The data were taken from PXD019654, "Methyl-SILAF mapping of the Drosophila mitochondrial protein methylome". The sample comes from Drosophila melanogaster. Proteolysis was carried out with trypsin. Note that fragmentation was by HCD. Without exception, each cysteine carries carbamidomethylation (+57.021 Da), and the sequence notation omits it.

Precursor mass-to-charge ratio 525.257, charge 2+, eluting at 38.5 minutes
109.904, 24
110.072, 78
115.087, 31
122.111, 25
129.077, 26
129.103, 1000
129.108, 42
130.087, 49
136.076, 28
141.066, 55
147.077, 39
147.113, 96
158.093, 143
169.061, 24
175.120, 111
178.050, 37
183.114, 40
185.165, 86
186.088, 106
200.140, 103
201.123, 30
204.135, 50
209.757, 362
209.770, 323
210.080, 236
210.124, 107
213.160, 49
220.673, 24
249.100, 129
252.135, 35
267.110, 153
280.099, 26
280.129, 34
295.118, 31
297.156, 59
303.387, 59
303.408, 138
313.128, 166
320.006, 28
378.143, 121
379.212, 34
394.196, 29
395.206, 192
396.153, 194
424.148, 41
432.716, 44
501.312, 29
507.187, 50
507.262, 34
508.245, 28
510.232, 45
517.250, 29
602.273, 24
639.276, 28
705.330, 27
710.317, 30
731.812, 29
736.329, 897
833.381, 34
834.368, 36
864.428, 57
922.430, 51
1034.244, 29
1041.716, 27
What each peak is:
175.120	y1 +R
395.206	y3 +GY
510.232	y4 +D
639.276	y5 +E
736.329	y6 +P
864.428	y7 +K
432.716	y7(2+)
186.088	b2 +NA
169.061	b2-NH3
297.156	b3-NH3
158.093	a2
136.076	Y immonium
Peptide call: NAKPEDGYR - 99%
PTMs: none | Theoretical neutral mass: 1048.4938 Da | Backbone bonds with an ion: 6 of 8 | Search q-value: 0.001 | Measured neutral mass: 1048.499 Da | Termini: one end was not made by the enzyme | Order not shown by the fragments: N1-A2, G7-Y8